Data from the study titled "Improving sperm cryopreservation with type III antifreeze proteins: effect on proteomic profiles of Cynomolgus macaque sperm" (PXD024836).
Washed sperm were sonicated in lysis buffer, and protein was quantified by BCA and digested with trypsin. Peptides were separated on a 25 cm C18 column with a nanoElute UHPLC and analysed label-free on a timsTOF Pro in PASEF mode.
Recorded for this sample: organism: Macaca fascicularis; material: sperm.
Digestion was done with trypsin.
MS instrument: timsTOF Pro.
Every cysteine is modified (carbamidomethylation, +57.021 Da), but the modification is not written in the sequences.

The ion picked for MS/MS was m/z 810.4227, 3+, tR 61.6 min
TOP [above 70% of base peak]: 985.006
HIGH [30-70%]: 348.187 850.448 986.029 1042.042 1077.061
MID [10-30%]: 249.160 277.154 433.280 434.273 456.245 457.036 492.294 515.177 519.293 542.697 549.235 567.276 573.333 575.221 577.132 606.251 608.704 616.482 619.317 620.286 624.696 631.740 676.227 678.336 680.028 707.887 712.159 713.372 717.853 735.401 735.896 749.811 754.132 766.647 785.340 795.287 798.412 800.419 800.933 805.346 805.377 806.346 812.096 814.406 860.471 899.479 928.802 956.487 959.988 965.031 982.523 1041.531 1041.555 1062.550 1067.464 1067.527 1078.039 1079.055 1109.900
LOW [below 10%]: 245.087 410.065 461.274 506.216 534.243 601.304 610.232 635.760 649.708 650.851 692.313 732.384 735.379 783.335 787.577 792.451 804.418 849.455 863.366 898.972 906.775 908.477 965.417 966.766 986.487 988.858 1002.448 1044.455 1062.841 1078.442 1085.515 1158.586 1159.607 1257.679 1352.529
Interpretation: IYAIGDVVEGRPELTPTAIMAGR
Probability: 0.90
Calculated monoisotopic mass: 2428.2784 Da | Precursor error: -13.2 ppm | Bonds covered: 9 of 22 | Precursor neutral mass: 2428.246 Da | Cleavage: one end was not made by the enzyme
Ions assigned: a2 = 249.160, b2 = 277.154, b3 = 348.187, a4 = 433.280, b4 = 461.274, y6-NH3 = 601.304, b7 = 732.384, y14²⁺ = 735.401, y14²⁺ isotope = 735.896, b15-H2O²⁺ = 798.412, parent-H2O³⁺ = 804.418, y16²⁺ = 849.455, y17²⁺ = 898.972, y9-H2O = 899.479, y18²⁺ = 956.487, y19²⁺ = 985.006, y20²⁺ = 1041.555, y21²⁺ = 1077.061, y22²⁺ = 1158.586, y11 = 1159.607